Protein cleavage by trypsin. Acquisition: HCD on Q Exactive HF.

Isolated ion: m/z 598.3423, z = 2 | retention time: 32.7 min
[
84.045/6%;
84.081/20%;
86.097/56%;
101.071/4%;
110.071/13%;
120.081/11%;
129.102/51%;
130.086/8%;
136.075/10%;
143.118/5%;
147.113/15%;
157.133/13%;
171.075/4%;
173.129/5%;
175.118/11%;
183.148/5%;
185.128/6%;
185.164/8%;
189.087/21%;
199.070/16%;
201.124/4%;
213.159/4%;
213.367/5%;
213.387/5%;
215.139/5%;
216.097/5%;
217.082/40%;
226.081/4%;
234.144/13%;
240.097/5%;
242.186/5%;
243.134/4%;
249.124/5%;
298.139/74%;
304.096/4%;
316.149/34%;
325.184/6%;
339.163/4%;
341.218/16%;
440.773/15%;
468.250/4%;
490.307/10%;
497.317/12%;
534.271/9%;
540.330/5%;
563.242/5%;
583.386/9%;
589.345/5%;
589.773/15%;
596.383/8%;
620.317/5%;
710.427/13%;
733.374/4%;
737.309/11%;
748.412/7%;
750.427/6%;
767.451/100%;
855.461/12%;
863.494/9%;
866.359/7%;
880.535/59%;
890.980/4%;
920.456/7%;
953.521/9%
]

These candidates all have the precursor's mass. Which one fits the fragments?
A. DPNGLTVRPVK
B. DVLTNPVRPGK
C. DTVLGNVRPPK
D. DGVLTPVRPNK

C, that is, DTVLGNVRPPK.

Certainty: confident, 99%
Peaks accounted for: 147.113 -> y1, 341.218 -> y3, 497.317 -> y4, 596.383 -> y5, 710.427 -> y6, 767.451 -> y7, 880.535 -> y8, 440.773 -> y8++, 490.307 -> y9++, 217.082 -> b2, 316.149 -> b3, 855.461 -> b8, 129.102 -> y1-H2O, 130.086 -> y1-NH3, 750.427 -> y7-NH3, 863.494 -> y8-NH3, 199.070 -> b2-H2O, 298.139 -> b3-H2O, 468.250 -> b5-H2O, 189.087 -> a2, 589.345 -> precursor-H2O++, 173.129 -> TV-CO internal, 185.164 -> VL-CO internal, 201.124 -> TV internal, 213.159 -> VL internal, 84.081 -> imm K-NH3, 86.097 -> imm L/I